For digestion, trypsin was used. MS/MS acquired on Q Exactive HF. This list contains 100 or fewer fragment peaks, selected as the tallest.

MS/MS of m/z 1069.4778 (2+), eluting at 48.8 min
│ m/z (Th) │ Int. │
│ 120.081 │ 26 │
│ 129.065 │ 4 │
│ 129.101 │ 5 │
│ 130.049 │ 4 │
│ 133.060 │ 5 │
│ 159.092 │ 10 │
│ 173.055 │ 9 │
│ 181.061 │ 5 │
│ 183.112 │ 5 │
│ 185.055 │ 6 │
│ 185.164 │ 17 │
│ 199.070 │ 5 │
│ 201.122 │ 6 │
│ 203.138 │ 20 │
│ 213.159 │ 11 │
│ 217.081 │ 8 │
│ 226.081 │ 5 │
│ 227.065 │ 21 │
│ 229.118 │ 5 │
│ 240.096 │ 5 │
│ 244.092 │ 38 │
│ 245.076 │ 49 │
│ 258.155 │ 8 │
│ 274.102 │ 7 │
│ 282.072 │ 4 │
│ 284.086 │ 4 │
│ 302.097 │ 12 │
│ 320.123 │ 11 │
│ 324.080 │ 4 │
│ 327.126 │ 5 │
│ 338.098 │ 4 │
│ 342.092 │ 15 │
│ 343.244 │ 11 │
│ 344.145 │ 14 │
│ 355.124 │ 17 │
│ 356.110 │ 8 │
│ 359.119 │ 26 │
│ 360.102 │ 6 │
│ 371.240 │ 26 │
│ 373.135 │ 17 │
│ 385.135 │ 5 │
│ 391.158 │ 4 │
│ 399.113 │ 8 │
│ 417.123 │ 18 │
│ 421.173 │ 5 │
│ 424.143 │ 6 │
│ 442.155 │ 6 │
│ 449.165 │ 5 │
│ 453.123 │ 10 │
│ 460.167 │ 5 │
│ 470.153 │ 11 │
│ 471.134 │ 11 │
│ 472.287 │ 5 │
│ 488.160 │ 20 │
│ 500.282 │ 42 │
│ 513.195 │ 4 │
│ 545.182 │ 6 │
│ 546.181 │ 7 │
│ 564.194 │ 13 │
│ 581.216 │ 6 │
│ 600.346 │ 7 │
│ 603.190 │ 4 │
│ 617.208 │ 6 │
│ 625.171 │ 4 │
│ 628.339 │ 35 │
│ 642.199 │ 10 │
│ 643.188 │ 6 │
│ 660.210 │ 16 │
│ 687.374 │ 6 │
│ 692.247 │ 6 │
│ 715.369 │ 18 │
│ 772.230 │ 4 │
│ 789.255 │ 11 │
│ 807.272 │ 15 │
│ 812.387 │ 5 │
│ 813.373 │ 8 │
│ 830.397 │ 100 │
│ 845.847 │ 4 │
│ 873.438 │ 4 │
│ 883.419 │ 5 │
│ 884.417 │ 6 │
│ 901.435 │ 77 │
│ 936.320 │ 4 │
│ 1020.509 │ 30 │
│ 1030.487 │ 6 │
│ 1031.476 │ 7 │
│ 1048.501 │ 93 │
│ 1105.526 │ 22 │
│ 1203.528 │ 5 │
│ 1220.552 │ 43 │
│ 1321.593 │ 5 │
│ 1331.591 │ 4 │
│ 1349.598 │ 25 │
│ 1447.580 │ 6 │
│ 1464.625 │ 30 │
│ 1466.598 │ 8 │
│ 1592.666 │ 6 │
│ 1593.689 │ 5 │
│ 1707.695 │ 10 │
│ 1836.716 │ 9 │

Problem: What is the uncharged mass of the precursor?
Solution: 2136.941 Da, from (m/z − 1.00728) × 2.

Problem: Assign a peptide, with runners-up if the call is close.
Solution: {"RTIEQSDAFGDEDQDEVLA": "99%"}

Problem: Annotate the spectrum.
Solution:
- y2+, 203.14
- b2+, 258.16
- b3+, 371.24
- b4+, 500.28
- b5+, 628.34
- b6+, 715.37
- b7+, 830.40
- b8+, 901.44
- b9+, 1048.50
- b10+, 1105.53
- b11+, 1220.55
- b12+, 1349.60
- b13+, 1464.63
- b14+, 1592.67
- b15+, 1707.70
- b7-H2O+, 812.39
- b7-NH3+, 813.37
- b8-H2O+, 883.42
- b8-NH3+, 884.42
- b9-H2O+, 1030.49
- b9-NH3+, 1031.48
- b11-NH3+, 1203.53
- b12-H2O+, 1331.59
- b13-NH3+, 1447.58
- b15-NH3++, 845.85
- a3+, 343.24
- a4+, 472.29
- a5+, 600.35
- a6+, 687.37
- a8+, 873.44
- a9+, 1020.51
- a12+, 1321.59
- internal-GD, 173.06
- internal-VL-CO, 185.16
- internal-EV-CO, 201.12
- internal-VL, 213.16
- internal-DE-CO, 217.08
- internal-DE-H2O, 227.07
- internal-EV, 229.12
- internal-DQ, 244.09
- internal-DE, 245.08
- internal-SDA, 274.10
- internal-GDE-H2O, 284.09
- internal-GDE, 302.10
- internal-FGD, 320.12
- internal-DED-H2O, 342.09
- internal-DEV, 344.15
- internal-EDQ-H2O, 355.12
- internal-DQD, 359.12
- internal-DED, 360.10
- internal-EDQ, 373.14
- internal-DAFG, 391.16
- internal-GDED, 417.12
- internal-SDAF, 421.17
- internal-FGDE, 449.17
- internal-EQSD, 460.17
- internal-DEDQ, 488.16
- imm. F, 120.08